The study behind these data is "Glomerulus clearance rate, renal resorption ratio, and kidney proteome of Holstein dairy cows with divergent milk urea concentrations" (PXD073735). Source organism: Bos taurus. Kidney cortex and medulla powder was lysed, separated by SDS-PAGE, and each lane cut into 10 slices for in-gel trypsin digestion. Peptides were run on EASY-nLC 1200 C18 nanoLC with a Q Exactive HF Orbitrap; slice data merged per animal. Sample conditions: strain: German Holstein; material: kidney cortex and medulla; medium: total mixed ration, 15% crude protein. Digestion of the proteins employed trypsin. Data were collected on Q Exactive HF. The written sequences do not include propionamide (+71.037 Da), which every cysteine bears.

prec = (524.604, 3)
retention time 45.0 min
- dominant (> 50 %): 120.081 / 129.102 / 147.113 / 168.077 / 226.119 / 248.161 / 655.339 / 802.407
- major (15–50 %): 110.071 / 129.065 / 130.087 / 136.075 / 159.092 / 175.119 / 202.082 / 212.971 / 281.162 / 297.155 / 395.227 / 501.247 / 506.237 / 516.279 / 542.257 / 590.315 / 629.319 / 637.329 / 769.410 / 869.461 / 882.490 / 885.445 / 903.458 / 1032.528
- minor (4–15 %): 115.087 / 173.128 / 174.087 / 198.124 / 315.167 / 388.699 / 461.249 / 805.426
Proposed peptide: NSIPQYTLGHWQK [confident]
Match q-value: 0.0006
From protein: Protoporphyrinogen oxidase (PPOX, P56602)
Residues the ladder does not order: N1-S2, P4-Q5, T7-L8, G9-H10, W11-Q12
Fragment ions: 110.071 = H immonium | 129.102 = y1-H2O | 130.087 = y1-NH3 | 136.075 = Y immonium | 147.113 = y1 | 159.092 = W immonium | 174.087 = a2 | 202.082 = b2 | 297.155 = b3-H2O | 315.167 = b3 | 461.249 = y3 | 629.319 = y10(2+) | 655.339 = y5 | 869.461 = y7 | 1032.528 = y8